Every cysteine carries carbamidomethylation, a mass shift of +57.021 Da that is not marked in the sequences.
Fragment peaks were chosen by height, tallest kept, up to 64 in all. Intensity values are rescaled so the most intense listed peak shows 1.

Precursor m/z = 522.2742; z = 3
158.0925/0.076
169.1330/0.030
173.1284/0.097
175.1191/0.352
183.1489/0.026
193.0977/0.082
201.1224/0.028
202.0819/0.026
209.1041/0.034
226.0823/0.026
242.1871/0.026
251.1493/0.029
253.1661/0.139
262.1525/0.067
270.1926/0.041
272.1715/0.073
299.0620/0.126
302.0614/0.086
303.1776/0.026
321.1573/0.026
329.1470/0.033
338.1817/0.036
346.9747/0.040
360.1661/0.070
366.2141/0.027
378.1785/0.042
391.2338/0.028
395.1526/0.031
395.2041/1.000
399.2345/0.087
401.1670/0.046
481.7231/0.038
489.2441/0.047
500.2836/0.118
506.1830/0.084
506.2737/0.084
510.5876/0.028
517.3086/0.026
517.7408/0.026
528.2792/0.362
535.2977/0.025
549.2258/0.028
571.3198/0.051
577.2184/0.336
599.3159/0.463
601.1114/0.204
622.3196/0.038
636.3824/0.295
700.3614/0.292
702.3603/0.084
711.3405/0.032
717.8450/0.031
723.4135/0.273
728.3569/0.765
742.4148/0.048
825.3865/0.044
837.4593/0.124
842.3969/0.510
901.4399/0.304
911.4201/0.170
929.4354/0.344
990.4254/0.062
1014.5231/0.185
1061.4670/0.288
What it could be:
  LREEAENSLKGYR - 99%
PTMs: none; Bonds covered: 11 of 12; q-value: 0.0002
Ions assigned: 175.1191 y1+; 338.1817 y2+; 395.2041 y3+; 262.1525 y4++; 636.3824 y5+; 723.4135 y6+; 837.4593 y7+; 270.1926 b2+; 399.2345 b3+; 528.2792 b4+; 599.3159 b5+; 728.3569 b6+; 842.3969 b7+; 929.4354 b8+; 158.0925 y1-NH3+; 321.1573 y2-NH3+; 378.1785 y3-NH3+; 506.2737 y4-NH3+; 717.8450 y12-NH3++; 253.1661 b2-NH3+; 911.4201 b8-H2O+; 500.2836 a4+; 571.3198 a5+; 700.3614 a6+; 901.4399 a8+; 173.1284 internal-SL-CO; 201.1224 internal-SL; 202.0819 internal-NS; 242.1871 internal-LK

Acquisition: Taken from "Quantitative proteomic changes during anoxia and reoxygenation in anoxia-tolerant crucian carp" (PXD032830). Conditions of this sample: organism: Carassius carassius. Protein digestion was performed with trypsin. Recorded on Q Exactive.